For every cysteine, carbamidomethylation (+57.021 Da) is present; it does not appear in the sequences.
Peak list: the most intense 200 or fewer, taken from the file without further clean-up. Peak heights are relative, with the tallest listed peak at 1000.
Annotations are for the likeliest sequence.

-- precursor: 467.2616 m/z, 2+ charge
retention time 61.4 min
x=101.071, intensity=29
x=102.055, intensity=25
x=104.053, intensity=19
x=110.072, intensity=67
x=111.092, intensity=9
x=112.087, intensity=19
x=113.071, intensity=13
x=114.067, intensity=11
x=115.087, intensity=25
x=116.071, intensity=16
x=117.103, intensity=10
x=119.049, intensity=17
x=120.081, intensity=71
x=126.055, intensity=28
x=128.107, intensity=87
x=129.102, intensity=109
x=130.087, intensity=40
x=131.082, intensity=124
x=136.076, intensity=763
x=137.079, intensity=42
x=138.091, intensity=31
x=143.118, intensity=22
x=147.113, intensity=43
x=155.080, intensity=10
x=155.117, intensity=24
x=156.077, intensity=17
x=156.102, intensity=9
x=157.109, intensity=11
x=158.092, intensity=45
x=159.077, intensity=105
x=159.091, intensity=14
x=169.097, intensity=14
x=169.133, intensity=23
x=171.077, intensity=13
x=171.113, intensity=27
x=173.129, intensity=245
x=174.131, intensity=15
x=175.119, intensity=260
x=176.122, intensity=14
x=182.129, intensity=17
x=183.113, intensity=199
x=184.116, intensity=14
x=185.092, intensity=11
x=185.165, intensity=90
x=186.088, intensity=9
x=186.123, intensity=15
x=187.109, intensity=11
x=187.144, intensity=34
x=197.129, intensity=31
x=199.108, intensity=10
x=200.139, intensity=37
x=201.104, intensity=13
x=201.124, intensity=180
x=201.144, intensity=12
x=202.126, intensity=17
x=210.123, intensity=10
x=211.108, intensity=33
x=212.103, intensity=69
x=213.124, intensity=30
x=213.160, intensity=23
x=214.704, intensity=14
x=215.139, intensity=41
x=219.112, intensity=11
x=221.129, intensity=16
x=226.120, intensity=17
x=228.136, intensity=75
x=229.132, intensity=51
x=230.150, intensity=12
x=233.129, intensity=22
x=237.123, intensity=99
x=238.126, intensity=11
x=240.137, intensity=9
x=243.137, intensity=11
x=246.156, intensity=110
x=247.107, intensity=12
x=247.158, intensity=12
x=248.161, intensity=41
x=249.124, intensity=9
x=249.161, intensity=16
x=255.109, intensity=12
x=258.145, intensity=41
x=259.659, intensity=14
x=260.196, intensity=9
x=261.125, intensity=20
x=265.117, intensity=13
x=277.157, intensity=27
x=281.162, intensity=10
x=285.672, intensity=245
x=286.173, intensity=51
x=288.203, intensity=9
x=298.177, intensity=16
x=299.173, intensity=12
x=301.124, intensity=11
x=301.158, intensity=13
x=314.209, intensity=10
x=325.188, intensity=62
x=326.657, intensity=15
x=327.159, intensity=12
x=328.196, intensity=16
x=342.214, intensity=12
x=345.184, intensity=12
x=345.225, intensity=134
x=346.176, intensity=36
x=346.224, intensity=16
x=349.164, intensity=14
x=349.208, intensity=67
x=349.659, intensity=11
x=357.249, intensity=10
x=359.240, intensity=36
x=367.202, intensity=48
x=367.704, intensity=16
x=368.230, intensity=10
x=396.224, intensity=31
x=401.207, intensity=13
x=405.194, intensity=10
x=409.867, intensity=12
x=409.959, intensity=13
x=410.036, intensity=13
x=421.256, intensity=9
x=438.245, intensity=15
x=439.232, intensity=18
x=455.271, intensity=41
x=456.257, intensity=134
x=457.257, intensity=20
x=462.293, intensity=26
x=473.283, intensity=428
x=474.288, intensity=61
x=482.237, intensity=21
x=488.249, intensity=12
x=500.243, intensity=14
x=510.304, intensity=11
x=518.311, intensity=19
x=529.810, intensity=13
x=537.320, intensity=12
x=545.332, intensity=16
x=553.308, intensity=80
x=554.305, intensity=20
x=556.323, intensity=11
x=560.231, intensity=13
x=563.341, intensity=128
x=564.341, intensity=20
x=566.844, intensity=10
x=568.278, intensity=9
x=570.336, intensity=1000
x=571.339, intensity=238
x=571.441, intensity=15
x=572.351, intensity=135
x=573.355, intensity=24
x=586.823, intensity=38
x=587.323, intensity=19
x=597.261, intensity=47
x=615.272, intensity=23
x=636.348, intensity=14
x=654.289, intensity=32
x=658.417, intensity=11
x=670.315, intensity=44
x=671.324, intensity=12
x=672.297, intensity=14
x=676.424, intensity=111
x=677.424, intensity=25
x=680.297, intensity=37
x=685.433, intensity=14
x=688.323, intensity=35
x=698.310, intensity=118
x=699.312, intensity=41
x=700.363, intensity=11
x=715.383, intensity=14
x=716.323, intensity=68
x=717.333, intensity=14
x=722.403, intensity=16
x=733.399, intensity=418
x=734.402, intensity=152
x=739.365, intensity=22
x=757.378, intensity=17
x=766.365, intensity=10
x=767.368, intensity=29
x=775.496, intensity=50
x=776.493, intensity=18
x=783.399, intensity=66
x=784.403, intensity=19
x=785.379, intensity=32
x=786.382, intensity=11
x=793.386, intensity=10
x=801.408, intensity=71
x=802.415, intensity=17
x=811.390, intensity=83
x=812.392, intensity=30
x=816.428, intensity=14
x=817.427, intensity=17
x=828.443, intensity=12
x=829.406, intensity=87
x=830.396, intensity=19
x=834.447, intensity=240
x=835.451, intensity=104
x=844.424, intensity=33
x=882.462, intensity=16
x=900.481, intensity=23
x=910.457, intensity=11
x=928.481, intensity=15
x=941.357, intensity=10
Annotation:
175.119 y1
246.156 y2
359.240 y3
473.283 y4
570.336 y5
285.672 y5^2
733.399 y6
367.202 y6^2
834.447 y7
201.124 b2
157.109 y1-18
158.092 y1-17
229.132 y2-17
342.214 y3-17
455.271 y4-18
456.257 y4-17
553.308 y5-17
277.157 y5-17^2
817.427 y7-17
183.113 b2-18
346.176 b3-18
173.129 a2
200.139 NL-28 internal
212.103 PN internal
228.136 NL internal
233.129 YP-28 internal
237.123 TY-28 internal
247.107 TY-18 internal
261.125 YP internal
265.117 TY internal
299.173 NLA internal
325.188 PNL internal
396.224 PNLA internal
488.249 YPNL internal
112.087 immonium R-17
136.076 immonium Y
137.079 immonium Y M+1
174.131 a2 M+1
176.122 y1 M+1
184.116 b2-18 M+1
201.144 NL-28 internal M+1
202.126 b2 M+1
238.126 TY-28 internal M+1
247.158 y2 M+1
286.173 y5^2 M+1
367.704 y6^2 M+1
457.257 y4-17 M+1
474.288 y4 M+1
571.339 y5 M+1
734.402 y6 M+1
835.451 y7 M+1
What it could be:
  VTYPNLAR | 0.99
Formula: C42H68N12O12; Theoretical neutral mass: 932.5080 Da; Precursor neutral mass: 932.509 Da

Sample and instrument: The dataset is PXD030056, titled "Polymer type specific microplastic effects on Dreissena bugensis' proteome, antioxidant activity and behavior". Source species: Dreissena rostriformis bugensis. Experimental condition: material: digestive gland. The protease here was trypsin. The instrument was Q Exactive HF-X.